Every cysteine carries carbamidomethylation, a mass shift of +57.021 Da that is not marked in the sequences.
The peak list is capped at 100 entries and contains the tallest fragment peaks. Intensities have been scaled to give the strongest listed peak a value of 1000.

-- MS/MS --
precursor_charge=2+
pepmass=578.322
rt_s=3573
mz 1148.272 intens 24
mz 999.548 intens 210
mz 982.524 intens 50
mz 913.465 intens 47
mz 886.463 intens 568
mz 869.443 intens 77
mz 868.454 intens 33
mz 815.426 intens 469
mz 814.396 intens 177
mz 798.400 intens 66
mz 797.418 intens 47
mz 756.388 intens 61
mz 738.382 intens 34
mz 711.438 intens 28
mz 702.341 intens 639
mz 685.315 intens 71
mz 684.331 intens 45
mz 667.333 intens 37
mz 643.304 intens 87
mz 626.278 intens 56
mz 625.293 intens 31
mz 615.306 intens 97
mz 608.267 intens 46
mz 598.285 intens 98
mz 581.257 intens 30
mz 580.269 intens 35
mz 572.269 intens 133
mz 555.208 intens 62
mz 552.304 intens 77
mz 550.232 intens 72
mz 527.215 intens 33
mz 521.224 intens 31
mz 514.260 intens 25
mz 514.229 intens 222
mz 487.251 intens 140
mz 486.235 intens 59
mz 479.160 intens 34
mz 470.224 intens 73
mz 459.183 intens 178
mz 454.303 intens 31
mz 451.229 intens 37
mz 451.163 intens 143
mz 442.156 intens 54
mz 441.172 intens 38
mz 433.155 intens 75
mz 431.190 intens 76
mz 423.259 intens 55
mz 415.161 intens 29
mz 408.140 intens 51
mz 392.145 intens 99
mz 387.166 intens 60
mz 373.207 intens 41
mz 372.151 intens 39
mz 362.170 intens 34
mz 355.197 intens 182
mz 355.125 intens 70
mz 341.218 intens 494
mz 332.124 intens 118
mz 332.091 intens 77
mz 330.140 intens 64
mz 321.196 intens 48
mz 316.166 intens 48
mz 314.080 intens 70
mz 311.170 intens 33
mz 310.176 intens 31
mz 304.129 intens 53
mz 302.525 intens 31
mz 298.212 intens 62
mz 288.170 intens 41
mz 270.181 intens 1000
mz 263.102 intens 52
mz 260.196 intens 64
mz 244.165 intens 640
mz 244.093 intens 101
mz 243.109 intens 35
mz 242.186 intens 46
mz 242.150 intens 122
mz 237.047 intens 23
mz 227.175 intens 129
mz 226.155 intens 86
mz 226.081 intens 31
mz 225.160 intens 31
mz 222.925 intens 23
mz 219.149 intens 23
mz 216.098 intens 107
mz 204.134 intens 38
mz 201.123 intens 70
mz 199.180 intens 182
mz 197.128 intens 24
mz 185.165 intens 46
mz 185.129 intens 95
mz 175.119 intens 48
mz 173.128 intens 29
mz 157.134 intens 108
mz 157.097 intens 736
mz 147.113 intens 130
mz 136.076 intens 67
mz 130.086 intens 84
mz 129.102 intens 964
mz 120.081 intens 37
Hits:
1. [+43.0058]-ILALSQNEPK (0.99)
Matched intensity: 68%
Protein: Soluble lamin-associated protein of 75 kDa (FAM169A, Q9Y6X4)
Species: Homo sapiens
Marked peaks: 147.113 is y1, 244.165 is y2, 373.207 is y3, 487.251 is y4, 615.306 is y5, 702.341 is y6, 815.426 is y7, 886.463 is y8, 999.548 is y9, 157.097 is b1, 270.181 is b2, 341.218 is b3, 454.303 is b4, 130.086 is y1-NH3, 226.155 is y2-H2O, 355.197 is y3-H2O, 470.224 is y4-NH3, 598.285 is y5-NH3, 684.331 is y6-H2O, 685.315 is y6-NH3, 797.418 is y7-H2O, 798.400 is y7-NH3, 868.454 is y8-H2O, 869.443 is y8-NH3, 982.524 is y9-NH3, 129.102 is a1, 242.186 is a2, 157.134 is int LA-CO, 173.128 is int LS-CO, 185.129 is int LA, 201.123 is int LS, 216.098 is int SQ, 226.081 is int NE-H2O, 243.109 is int QN, 244.093 is int NE, 298.212 is int LAL, 330.140 is int SQN, 372.151 is int QNE, 459.183 is int SQNE

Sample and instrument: Biological source: Homo sapiens. Experimental condition: clinical group: histologically normal; time: adult; material: CD4+ T cells; extract: basic reversed-phase peptide fractionation; method: basic reversed-phase fractionation, LTQ Orbitrap Elite; fraction: 22. Peptides were produced with trypsin as the protease. Fragmented by HCD.